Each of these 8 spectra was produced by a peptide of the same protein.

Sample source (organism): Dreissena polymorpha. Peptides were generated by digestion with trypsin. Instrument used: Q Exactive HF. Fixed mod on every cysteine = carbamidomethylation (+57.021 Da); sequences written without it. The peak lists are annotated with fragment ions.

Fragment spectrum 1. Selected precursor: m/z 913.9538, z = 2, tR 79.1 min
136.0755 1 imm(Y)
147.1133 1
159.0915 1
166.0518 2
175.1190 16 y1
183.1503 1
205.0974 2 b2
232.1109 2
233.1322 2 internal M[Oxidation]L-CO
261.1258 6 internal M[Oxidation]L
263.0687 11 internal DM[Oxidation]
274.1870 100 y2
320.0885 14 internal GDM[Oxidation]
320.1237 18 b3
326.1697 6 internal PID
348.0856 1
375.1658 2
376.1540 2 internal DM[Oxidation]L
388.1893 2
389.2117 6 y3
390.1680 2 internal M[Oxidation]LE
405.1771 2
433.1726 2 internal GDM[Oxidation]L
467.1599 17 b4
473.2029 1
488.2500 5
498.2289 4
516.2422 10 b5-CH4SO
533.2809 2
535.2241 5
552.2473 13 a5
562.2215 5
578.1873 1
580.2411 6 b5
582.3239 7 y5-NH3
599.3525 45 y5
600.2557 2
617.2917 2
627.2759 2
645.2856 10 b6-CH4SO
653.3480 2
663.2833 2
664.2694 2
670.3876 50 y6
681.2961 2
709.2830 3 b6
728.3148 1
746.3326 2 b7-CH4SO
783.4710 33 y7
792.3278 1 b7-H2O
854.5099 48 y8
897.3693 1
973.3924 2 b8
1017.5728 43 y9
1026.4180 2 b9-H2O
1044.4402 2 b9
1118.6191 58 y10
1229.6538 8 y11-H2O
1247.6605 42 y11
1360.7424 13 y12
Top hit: FGDM[Oxidation]LETYAIAPIDVR
Reliability: 0.99

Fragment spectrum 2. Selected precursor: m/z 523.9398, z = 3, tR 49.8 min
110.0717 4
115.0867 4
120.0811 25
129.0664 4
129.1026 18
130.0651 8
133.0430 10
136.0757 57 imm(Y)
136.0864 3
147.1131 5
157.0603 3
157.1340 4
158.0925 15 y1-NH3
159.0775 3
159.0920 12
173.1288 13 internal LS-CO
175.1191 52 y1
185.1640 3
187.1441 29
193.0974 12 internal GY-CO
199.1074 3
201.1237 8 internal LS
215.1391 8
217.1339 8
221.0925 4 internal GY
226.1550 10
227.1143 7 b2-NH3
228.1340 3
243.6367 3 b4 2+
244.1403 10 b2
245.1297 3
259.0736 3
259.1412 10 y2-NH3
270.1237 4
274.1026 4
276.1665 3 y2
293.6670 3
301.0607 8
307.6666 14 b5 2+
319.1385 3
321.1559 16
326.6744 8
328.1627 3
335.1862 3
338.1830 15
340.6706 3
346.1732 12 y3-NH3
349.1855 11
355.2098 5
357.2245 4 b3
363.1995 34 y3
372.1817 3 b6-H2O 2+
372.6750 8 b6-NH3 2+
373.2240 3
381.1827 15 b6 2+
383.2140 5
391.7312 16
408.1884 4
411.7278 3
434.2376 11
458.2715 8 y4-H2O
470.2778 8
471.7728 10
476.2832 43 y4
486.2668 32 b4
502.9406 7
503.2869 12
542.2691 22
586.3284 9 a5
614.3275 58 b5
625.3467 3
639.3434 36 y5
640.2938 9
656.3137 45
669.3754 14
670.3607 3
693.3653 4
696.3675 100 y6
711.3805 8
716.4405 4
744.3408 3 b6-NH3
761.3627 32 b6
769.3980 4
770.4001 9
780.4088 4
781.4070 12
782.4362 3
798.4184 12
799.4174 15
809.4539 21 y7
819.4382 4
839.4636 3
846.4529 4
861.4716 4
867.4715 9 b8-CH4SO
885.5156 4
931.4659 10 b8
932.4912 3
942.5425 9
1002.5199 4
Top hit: SRIEQM[Oxidation]LGYLSTR
Reliability: 0.99
Probably co-isolated: KPFPPGSSINGFYR [z=3] - b2 = 226.1550 | y2 = 338.1830 | b3 = 373.2240 | b4 = 470.2778 | y4 = 542.2691 | y5 = 656.3137 | b7 = 711.3805 | y6 = 769.3980 | b8 = 798.4184

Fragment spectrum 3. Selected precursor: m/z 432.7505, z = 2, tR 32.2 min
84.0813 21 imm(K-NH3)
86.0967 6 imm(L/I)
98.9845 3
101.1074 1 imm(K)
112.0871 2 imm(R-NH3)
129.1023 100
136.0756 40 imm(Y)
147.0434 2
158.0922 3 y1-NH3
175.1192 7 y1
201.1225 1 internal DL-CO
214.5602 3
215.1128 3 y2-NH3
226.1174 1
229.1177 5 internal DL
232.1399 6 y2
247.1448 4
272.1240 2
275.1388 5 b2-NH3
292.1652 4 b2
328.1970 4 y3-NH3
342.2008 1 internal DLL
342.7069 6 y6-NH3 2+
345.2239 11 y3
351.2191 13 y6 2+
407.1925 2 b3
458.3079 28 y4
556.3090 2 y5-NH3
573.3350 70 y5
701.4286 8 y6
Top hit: YKDLLGR
Reliability: 0.99

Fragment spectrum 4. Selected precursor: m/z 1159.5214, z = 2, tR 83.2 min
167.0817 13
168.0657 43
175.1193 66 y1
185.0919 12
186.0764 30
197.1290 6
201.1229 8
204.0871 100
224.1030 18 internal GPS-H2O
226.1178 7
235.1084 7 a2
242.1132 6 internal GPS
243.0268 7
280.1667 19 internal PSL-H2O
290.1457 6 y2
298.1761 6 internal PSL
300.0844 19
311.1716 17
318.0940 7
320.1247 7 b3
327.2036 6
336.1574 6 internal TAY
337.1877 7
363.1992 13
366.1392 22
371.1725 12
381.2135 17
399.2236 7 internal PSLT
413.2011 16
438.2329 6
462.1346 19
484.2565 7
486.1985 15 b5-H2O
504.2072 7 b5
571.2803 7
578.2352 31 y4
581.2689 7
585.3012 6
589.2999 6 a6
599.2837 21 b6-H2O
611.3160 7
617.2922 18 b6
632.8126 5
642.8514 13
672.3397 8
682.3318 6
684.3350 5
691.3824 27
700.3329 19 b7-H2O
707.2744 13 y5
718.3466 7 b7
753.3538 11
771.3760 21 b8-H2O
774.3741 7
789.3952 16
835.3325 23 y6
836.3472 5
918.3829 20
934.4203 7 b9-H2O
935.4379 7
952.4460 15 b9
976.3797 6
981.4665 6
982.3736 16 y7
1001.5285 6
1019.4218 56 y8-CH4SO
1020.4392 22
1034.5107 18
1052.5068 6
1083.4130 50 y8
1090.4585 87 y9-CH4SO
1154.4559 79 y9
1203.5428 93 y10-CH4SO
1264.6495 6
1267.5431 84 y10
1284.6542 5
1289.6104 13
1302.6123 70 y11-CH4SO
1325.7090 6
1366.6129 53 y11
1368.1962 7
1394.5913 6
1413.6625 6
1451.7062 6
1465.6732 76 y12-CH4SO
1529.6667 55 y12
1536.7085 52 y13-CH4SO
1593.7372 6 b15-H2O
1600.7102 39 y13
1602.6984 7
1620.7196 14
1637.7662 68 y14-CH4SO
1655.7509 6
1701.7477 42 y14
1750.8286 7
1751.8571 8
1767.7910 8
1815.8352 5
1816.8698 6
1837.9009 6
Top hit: DFGPSLTAYVLATM[Oxidation]QECQDR
Reliability: 0.99

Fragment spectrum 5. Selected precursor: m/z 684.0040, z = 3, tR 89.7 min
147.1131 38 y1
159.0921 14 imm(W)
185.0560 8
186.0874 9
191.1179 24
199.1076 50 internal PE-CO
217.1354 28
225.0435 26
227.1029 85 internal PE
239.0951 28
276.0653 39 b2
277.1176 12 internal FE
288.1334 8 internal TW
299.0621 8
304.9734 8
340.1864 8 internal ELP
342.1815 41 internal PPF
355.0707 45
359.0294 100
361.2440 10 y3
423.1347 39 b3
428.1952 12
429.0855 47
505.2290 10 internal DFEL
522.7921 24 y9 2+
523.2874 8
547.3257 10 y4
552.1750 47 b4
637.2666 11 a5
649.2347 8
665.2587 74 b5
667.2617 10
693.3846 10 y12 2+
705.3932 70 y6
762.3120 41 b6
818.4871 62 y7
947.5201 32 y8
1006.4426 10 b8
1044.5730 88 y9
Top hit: CDFELPPFPEIGTWTIK
Reliability: 0.99

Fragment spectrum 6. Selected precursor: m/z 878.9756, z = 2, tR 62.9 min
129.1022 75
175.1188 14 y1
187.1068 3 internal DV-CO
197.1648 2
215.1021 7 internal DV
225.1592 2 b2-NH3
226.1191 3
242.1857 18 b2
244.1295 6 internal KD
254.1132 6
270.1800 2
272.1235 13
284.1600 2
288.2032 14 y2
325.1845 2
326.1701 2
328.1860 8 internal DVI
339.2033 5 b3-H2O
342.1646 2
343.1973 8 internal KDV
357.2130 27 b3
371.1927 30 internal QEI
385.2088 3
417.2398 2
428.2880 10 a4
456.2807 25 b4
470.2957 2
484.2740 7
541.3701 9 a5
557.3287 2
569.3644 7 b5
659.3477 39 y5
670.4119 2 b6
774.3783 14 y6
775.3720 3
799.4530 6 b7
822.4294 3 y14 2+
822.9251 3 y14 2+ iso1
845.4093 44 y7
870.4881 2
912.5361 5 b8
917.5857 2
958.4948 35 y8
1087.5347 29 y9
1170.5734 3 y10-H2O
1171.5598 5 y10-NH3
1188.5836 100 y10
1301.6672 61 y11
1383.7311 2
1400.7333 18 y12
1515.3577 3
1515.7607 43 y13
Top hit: IKDVITEIADNQEIR
Reliability: 0.99

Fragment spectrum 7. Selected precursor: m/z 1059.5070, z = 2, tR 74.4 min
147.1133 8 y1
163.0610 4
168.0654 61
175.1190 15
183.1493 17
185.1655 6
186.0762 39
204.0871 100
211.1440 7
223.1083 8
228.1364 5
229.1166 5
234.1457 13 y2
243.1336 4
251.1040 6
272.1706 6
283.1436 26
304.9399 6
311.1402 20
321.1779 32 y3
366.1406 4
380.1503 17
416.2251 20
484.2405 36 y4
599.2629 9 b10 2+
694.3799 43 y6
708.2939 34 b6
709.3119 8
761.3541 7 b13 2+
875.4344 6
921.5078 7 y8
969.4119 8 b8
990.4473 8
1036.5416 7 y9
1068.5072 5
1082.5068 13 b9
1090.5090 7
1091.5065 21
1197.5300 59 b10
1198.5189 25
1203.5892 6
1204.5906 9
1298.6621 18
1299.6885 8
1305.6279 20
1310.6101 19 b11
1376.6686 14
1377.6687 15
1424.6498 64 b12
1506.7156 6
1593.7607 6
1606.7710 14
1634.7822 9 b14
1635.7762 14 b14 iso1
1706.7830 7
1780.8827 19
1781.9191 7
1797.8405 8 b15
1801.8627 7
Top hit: TRDGYDNFIDLNPIYSSK
Reliability: 0.99

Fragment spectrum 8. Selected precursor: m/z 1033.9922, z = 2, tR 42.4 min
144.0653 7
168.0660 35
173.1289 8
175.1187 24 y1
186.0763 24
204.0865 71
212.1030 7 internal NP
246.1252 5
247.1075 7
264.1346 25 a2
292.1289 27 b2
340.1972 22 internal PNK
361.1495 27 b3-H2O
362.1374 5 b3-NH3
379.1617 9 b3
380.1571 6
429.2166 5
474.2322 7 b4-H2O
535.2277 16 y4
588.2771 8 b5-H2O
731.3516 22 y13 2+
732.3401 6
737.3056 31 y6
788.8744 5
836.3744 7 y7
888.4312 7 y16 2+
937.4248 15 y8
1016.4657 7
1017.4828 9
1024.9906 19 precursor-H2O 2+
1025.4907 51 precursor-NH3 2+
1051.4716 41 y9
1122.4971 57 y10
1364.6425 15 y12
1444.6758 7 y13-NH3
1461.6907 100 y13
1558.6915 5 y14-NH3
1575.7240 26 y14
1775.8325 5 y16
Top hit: QYSINPNKANTVAMACER
Reliability: 0.99

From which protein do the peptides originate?
NTR domain-containing protein (DPMN_172131, A0A9D4E2J1).